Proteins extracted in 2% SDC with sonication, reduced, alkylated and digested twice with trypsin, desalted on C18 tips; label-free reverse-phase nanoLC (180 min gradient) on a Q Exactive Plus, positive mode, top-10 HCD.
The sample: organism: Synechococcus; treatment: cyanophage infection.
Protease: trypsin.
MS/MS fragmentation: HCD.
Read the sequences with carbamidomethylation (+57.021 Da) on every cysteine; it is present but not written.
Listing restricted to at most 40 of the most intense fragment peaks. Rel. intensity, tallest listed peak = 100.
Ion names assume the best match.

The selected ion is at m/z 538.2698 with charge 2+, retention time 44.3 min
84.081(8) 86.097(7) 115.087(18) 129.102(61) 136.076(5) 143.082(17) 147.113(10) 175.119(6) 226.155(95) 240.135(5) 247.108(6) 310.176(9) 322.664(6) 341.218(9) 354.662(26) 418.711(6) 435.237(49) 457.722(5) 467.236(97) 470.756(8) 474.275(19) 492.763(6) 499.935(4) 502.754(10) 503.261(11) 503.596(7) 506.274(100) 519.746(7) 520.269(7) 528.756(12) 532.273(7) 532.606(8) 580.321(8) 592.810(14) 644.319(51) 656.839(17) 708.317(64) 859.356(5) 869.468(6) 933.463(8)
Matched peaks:
84.08  imm(K-NH3)
115.09  a2
143.08  b2
175.12  y1
240.14  b3
322.66  y6-CH4SO²⁺
354.66  y6²⁺
418.71  y7²⁺
435.24  y8-CH4SO²⁺
467.24  y8²⁺
470.76  y9-CH4SO²⁺
502.75  y9²⁺
503.26  y9²⁺ 13C
506.27  p-CH4SO²⁺
644.32  y6-CH4SO
708.32  y6
869.47  y8-CH4SO
933.46  y8
Matches:
1) AAPKPM[Oxidation]AAM[Oxidation]R (confidence 90%)
Formula: C44H78N14O13S2 | Calculated monoisotopic mass: 1074.5314 Da | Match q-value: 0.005 | Neutral mass: 1074.525 Da | Order not fixed by the main ion series: P5-M9